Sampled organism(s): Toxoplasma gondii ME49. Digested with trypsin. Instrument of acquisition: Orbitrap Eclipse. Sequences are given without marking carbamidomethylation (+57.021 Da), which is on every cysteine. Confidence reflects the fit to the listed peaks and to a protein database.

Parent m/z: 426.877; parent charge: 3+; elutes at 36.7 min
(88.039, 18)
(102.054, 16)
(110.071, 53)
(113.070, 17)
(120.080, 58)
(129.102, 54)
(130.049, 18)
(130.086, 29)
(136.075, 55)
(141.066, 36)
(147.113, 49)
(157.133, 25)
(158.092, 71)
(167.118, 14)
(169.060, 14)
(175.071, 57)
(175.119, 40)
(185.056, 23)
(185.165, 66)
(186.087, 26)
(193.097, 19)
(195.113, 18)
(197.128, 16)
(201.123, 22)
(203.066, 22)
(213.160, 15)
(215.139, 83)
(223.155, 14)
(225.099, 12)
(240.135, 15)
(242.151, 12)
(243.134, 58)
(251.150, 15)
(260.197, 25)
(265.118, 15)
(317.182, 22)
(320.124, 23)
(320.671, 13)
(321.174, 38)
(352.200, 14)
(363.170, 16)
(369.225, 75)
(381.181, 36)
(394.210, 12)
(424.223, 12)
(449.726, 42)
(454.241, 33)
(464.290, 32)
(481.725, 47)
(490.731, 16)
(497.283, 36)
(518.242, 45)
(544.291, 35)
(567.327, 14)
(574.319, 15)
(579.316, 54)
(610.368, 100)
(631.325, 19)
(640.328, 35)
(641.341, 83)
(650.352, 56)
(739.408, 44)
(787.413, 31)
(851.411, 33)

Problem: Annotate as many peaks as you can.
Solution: 147.113 -> y1; 381.181 -> y3; 518.242 -> y4; 631.325 -> y5; 851.411 -> y7; 490.731 -> y8(2+); 186.087 -> b2; 449.726 -> b8(2+); 129.102 -> y1-H2O; 130.086 -> y1-NH3; 317.182 -> y3-CH4SO; 363.170 -> y3-H2O; 454.241 -> y4-CH4SO; 567.327 -> y5-CH4SO; 787.413 -> y7-CH4SO; 481.725 -> y8-H2O(2+); 169.060 -> b2-NH3; 158.092 -> a2; 102.054 -> immonium E; 110.071 -> immonium H; 136.075 -> immonium Y

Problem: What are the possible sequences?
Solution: NALEGYLHSM[Oxidation]K
P(correct): 99%

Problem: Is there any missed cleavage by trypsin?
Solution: None.

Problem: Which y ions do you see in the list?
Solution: y1, y3, y4, y5, y7 and y8.

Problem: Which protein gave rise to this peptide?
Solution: Chaperonin protein BiP (TGME49_311720, A0A125YJG5), residues 570 to 580.

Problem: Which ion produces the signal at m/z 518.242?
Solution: m/z 518.242 is assigned as y4, that is, the last 4 residues (HSMK), charge 1+.